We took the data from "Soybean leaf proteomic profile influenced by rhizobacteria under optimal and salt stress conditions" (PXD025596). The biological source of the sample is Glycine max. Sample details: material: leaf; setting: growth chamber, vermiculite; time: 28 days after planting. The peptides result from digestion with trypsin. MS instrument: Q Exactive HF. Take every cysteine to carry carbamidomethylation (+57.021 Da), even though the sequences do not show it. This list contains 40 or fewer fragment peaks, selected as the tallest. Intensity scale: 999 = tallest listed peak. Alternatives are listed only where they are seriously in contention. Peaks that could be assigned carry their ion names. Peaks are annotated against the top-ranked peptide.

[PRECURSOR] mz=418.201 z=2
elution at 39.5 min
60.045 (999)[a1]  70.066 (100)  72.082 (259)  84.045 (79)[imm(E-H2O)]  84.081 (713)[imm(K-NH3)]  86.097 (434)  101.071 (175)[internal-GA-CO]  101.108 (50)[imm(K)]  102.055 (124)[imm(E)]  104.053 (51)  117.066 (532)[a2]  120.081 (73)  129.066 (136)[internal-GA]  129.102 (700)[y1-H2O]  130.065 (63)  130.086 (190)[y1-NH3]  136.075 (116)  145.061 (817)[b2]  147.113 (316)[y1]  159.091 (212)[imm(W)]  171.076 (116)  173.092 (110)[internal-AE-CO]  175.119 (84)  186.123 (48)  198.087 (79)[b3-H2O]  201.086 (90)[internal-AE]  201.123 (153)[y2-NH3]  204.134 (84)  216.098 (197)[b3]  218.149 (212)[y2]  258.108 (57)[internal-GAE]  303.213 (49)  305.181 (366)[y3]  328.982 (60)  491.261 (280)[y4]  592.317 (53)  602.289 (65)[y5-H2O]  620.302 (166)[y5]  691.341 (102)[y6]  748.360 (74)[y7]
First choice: SGAEWSAK
Confidence: confident
Mods: none
Formula: C36H54N10O13
Intensity explained: 81%
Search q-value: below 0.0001
From protein: 60S acidic ribosomal protein P3 (LOC100527385, C6T463)
Protein positions: 11-18
Precursor neutral mass: 834.387 Da
Order not shown by the fragments: none